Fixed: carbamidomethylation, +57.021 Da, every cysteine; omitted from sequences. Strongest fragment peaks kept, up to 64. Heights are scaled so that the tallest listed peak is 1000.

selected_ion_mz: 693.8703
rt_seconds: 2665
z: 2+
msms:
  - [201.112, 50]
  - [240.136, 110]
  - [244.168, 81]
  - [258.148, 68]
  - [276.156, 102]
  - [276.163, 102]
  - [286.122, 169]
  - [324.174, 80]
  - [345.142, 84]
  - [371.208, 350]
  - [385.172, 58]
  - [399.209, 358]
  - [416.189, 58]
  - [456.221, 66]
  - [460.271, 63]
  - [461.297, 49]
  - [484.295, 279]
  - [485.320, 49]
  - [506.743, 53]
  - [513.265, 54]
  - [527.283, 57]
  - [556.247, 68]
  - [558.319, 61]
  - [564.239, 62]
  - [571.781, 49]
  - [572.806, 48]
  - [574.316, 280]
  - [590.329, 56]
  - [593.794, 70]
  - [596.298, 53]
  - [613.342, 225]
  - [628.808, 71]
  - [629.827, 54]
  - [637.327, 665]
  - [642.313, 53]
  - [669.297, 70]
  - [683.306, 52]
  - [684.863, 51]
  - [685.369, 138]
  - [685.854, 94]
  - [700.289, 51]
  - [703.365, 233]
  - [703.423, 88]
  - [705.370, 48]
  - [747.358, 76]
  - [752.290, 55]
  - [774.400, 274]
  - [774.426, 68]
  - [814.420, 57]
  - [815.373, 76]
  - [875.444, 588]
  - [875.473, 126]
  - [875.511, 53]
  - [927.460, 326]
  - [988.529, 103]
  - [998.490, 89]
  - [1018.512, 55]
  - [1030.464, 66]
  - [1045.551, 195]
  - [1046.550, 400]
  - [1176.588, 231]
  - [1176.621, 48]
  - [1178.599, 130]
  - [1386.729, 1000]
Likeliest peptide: LPMGITAENLAEK
Match probability: 99%
Mods: none
Precursor mass error: +2.6 ppm
Intensity explained: 60%
Backbone bonds with an ion: 10 of 12
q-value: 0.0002
Neutral mass: 1385.726 Da
Fragment annotation:
ion	m/z
y(2)-H2O	258.148
y(2)	276.156
internal PMG	286.122
b(3)-H2O	324.174
a(4)	371.208
b(4)	399.209
y(4)	460.271
y(5)	574.316
b(6)	613.342
y(12)-NH3²⁺	628.808
y(12)²⁺	637.327
parent-H2O²⁺	684.863
y(6)	703.365
y(7)	774.400
y(8)	875.444
b(9)	927.460
y(9)	988.529
y(10)	1045.551
y(11)	1176.588
parent	1386.729

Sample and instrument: The sample: extract: PBS wash with protease inhibitors. Peptides were produced with trypsin as the protease. The instrument used was timsTOF Pro.